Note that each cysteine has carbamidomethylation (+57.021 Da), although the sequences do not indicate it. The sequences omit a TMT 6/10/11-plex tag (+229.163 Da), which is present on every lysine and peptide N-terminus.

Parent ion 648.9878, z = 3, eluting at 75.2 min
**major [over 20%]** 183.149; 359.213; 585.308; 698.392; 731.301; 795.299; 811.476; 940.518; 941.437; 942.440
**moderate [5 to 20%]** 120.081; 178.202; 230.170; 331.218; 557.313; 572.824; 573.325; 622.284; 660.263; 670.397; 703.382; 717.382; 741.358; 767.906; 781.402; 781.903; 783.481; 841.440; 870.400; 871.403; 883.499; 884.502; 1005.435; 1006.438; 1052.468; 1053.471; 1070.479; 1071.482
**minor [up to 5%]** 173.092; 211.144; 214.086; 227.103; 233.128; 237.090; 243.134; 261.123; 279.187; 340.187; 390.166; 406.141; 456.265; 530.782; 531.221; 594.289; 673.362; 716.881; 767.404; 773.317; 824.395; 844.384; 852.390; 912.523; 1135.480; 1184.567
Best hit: EPELLEPIPYEFM(ox)A + a sodium ion in place of a proton (+21.982 Da) (site open) 0.90
Protein: Large ribosomal subunit protein eL21 (Rpl21, O09167); Organism: Mus musculus
Assigned peaks: y2 at 237.090 | y6 at 795.299 | y8 at 1005.435 | b1 at 359.213 | b2 at 456.265 | b3 at 585.308 | b4 at 698.392 | b5 at 811.476 | b6 at 940.518 | y2-CH4SO at 173.092 | y6-CH4SO at 731.301 | y7-CH4SO at 844.384 | y8-CH4SO at 941.437 | y9-CH4SO at 1070.479 | a1 at 331.218 | a3 at 557.313 | a4 at 670.397 | a5 at 783.481 | a6 at 912.523 | int PEL at 340.187 | int PIPYE(na) at 622.284 | immonium F at 120.081 | cleaved tag at 230.170 | y8-CH4SO+i at 942.440 | y8+i at 1006.438 | y9-CH4SO+i at 1071.482

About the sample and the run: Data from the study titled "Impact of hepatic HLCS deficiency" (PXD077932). Taxonomy: Mus musculus. Recorded for this sample: run type: fraction series; material: liver; genotype: Hlcs floxed; time: 24 h fasted; tmt mix: eGFP-injected control and iCre-injected Hlcs liver knockout; fraction: 20. Peptides were produced with trypsin as the protease. Instrument used: Orbitrap Fusion Lumos. Fragmentation used: HCD.